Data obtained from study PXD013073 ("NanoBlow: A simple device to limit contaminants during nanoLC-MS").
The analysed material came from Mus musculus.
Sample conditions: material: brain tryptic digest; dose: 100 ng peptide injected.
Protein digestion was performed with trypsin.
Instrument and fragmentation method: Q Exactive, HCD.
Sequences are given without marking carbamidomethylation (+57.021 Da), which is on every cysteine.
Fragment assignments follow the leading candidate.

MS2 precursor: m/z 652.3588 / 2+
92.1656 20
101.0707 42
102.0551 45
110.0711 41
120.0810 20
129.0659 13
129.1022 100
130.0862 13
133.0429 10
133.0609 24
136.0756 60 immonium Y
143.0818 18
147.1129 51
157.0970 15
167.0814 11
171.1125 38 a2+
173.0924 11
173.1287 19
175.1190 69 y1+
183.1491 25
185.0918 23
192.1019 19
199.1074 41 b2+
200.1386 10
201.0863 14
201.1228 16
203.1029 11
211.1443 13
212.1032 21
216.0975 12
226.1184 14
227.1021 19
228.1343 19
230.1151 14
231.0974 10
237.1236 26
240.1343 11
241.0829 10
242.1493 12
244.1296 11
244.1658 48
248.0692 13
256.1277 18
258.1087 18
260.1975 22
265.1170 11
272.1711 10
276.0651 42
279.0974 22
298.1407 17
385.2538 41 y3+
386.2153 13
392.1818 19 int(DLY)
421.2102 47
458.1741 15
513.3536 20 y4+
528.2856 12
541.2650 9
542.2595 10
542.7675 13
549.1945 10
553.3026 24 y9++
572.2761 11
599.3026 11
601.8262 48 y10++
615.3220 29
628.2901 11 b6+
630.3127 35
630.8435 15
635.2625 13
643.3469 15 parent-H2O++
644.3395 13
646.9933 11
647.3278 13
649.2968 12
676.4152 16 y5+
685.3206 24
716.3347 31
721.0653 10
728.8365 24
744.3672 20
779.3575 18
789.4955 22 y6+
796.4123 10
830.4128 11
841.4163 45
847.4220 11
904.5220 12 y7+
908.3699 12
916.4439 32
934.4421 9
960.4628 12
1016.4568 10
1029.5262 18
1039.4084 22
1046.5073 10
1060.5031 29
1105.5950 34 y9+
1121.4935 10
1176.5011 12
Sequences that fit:
1. TPSNDLYKPLR | 99%
PTMs: none | Elemental formula: C58H94N16O18 | Error: +7.5 ppm | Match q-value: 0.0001 | Residues the ladder does not order: S3-N4, P9-L10